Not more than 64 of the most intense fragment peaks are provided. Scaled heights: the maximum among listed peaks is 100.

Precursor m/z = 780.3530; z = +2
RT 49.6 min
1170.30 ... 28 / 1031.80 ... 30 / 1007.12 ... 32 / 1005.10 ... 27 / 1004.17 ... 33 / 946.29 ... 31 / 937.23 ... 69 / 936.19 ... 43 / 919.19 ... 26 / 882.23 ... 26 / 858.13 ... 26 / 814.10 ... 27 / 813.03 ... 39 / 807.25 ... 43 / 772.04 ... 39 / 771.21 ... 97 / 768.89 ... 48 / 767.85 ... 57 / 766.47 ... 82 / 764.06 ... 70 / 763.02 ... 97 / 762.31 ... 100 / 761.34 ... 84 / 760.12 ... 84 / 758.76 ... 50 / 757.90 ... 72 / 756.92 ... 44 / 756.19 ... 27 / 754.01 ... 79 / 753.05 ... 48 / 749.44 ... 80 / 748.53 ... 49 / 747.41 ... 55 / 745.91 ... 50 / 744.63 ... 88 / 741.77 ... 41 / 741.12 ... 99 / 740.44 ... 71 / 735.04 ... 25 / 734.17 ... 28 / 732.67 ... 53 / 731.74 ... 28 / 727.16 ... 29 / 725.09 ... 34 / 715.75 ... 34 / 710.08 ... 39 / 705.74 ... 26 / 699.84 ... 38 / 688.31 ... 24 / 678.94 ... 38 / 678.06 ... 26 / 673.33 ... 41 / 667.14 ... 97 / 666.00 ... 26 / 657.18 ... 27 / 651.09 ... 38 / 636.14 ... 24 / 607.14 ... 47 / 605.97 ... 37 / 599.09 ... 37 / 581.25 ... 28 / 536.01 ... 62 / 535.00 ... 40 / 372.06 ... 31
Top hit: ELM(ox)YAEEAAM(ox)LEK
Confidence: 99%
Intensity explained: 18%
Bonds covered: 8 of 12
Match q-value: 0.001
Order not shown by the fragments: L2-M3, M10-K13
Peaks accounted for: 535.00 b4-H2O, 536.01 y4, 607.14 y5, 678.06 y6, 715.75 y12++, 753.05 b6, 771.21 parent-H2O++, 807.25 y7, 882.23 b7, 919.19 y8-NH3, 936.19 y8, 1007.12 y9, 1170.30 y10

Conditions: Peptides were produced with trypsin as the protease. These are CID spectra. Fragment masses are of low resolution, good to about 0.5 m/z.